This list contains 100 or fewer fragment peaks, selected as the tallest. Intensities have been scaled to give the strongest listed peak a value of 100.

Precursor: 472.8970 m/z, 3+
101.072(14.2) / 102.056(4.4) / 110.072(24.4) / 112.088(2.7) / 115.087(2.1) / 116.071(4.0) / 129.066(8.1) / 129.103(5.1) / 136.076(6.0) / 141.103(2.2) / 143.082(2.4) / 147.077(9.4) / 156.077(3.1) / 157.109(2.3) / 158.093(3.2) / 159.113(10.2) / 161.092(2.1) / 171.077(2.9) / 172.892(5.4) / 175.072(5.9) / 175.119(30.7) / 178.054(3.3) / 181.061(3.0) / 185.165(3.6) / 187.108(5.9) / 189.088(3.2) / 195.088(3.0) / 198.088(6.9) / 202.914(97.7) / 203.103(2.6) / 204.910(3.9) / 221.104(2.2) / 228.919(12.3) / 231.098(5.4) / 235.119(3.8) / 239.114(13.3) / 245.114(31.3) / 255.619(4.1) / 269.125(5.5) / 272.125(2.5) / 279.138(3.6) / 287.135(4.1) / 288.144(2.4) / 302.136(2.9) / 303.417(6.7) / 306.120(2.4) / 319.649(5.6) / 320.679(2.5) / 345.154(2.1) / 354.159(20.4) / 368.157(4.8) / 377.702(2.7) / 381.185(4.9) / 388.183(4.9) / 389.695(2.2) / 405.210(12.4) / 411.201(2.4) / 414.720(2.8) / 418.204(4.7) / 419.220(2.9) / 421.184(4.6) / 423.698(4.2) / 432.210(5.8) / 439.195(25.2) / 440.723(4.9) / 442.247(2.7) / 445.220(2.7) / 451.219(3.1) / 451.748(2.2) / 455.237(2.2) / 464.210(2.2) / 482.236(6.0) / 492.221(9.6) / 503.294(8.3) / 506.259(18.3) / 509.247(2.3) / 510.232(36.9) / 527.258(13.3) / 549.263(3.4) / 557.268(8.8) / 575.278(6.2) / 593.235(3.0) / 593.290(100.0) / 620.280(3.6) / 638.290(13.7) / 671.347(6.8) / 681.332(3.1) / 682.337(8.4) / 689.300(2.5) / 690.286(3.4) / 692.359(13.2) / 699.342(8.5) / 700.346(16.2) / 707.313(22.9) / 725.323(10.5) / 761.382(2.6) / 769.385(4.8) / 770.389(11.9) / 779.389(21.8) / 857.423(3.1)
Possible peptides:
* HTEAAQSVSTTER (secure)
Monoisotopic mass: 1415.6641 Da | Precursor error: +3.6 ppm | Bonds covered: 11 of 12 | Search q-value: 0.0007 | Protein: Dihydrolipoamide acetyltransferase component of pyruvate dehydrogenase complex (NITINOP_0947, A0A0S4KWC8) | Position in protein: 160-172 | Species: Candidatus Nitrospira | Order not fixed by the main ion series: H1-T2
Marked peaks: y5 at 593.290; b5 at 510.232; y1 at 175.119; b4 at 439.195; imm(H) at 110.072; b7-18 at 707.313; y7 at 779.389; b7-18^2 at 354.159; y4 at 506.259; imm(Q) at 101.072; b6 at 638.290; b2 at 239.114; y6 at 692.359; y3 at 405.210; b7 at 725.323; int(SV-28) at 159.113; b5-18 at 492.221; b11^2 at 557.268; y5-18 at 575.278; a5 at 482.236; int(SV) at 187.108; b6^2 at 319.649; int(TE) at 231.098; y3-17 at 388.183; b3 at 368.157; b4-18 at 421.184; imm(E) at 102.056; b5^2 at 255.619; y2-17 at 287.135; b6-18 at 620.280; int(ST) at 189.088; y1-17 at 158.093; int(TEA) at 302.136; int(ST-18) at 171.077; imm(R-17) at 112.088; y8-18^2 at 445.220; int(TT) at 203.103; y7-18 at 761.382; int(EAA) at 272.125; a4 at 411.201; int(AA) at 143.082; y5-18^2 at 288.144; y1-18 at 157.109; b2-18 at 221.104; int(AA-28) at 115.087; int(ST-28) at 161.092

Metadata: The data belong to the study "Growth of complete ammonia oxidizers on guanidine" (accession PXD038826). The sample was sourced from Candidatus Nitrospira inopinata. The digestion used trypsin. How were the spectra acquired? On Q Exactive HF, using HCD.